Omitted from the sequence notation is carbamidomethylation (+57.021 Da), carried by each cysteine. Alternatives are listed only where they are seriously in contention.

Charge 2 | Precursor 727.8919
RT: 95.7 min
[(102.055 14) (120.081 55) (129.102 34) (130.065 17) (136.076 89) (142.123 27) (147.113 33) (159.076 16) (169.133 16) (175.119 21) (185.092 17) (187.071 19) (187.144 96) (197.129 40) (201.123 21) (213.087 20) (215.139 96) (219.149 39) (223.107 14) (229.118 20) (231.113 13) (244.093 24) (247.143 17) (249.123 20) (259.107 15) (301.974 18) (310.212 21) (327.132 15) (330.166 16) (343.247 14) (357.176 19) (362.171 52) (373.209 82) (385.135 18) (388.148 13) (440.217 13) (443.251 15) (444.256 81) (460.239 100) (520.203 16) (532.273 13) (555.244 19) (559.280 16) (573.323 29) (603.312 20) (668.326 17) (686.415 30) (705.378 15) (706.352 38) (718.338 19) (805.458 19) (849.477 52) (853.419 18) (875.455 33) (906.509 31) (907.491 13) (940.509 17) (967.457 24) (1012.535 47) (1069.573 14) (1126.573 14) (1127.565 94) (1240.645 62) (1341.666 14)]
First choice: LTIDYYLLSPEK
Confidence in the match: 99%
Alternative assignments: none found
Modified residues: none
Elemental formula: C69H107N13O21
Matched intensity: 54%
Backbone bonds with an ion: 9 of 11
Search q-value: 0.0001
Explained peaks: 102.055 is E immonium; 129.102 is y1-H2O; 136.076 is Y immonium; 147.113 is y1; 185.092 is internal-SP; 187.144 is a2; 197.129 is b2-H2O; 201.123 is internal-LS; 215.139 is b2; 229.118 is internal-ID; 310.212 is b3-H2O; 327.132 is internal-YY; 330.166 is internal-TID; 373.209 is y3; 440.217 is internal-YYL; 443.251 is b4; 460.239 is y4; 555.244 is internal-IDYY; 573.323 is y5; 686.415 is y6; 849.477 is y7; 1012.535 is y8; 1127.565 is y9; 1240.645 is y10
Likely co-fragmented peptide: DPDGYTFELIQR (2+), giving 175.119 is y1; 213.087 is b2; 385.135 is b4; 805.458 is y6; 906.509 is y7; 1069.573 is y8

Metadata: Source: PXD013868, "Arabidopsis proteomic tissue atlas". This sample is of Arabidopsis thaliana origin. For digestion, trypsin was used. Fragmentation: HCD; instrument: Q Exactive HF.